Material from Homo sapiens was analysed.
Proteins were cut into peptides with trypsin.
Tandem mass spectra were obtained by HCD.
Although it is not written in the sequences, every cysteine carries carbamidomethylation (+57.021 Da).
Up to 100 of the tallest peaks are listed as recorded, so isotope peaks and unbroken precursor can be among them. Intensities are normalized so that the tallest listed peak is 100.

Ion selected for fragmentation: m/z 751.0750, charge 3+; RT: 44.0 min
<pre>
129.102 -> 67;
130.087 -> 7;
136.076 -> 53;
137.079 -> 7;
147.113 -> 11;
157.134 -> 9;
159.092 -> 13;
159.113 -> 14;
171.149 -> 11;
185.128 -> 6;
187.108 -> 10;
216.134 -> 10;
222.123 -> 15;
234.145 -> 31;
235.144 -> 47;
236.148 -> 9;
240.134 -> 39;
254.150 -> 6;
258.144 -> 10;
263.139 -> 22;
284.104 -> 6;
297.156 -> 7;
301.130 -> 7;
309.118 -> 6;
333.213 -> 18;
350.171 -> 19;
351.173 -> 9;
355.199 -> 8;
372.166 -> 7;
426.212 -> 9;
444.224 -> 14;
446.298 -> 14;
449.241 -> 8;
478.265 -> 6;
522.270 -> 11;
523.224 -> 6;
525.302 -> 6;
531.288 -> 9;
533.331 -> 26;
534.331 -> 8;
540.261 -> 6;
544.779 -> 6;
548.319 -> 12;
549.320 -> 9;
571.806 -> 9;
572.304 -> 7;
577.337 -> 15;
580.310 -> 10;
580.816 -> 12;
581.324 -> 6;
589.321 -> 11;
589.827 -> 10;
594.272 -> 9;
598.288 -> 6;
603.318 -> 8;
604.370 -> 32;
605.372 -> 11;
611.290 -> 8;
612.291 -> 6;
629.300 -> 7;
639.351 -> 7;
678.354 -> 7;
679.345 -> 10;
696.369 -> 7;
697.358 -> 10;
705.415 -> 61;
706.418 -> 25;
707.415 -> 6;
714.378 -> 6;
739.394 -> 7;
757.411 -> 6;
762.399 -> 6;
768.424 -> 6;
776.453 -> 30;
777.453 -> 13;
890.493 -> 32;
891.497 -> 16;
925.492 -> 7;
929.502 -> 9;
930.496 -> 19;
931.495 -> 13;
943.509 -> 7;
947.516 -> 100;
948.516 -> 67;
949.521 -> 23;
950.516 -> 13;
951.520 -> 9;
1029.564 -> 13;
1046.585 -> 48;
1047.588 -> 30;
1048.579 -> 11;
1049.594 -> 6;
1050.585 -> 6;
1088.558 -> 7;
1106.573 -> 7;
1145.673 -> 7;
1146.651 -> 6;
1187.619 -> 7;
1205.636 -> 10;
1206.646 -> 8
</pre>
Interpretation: EKWNAKSVYVVGNATASLVSK
Match probability: 99%
Mods: none; Monoisotopic mass: 2250.2008 Da; Explained intensity: 78%; Bond coverage: 16 of 20; From protein: Uroporphyrinogen-III synthase (Mgu, P10746); Species: Homo sapiens; Observed mass: 2250.203 Da
Assignments: y1 (147.11); y2 (234.15); y3 (333.21); y4 (446.30); y5 (533.33); y6 (604.37); y7 (705.42); y8 (776.45); y9 (890.49); y10 (947.52); y11 (1046.59); b2 (258.14); b3 (444.22); b5 (629.30); b8 (943.51); b9 (1106.57); b10 (1205.64); b10++ (603.32); y1-H2O (129.10); y1-NH3 (130.09); y2-H2O (216.13); y10-H2O (929.50); y10-NH3 (930.50); y11-NH3 (1029.56); b2-H2O (240.13); b3-H2O (426.21); b4-H2O (540.26); b5-H2O (611.29); b6-H2O (739.39); b8-H2O (925.49); b9-H2O (1088.56); b9-H2O++ (544.78); b10-H2O (1187.62); int SV-CO (159.11); int SV (187.11); int VY-CO (235.14); int VY (263.14); int WN (301.13); int SVY (350.17); int WNA (372.17); int SVYV (449.24); int KSVY (478.27); immonium Y (136.08); immonium W (159.09); immonium Y isotope (137.08); int VY-CO isotope (236.15); int SVY isotope (351.17); y5 isotope (534.33); y6 isotope (605.37); b5-H2O isotope (612.29); y7 isotope (706.42); y7 2nd isotope (707.42); y8 isotope (777.45); y9 isotope (891.50); y10-NH3 isotope (931.50); y10 isotope (948.52); y10 2nd isotope (949.52); y10 3rd isotope (950.52); y11 isotope (1047.59); b10 isotope (1206.65)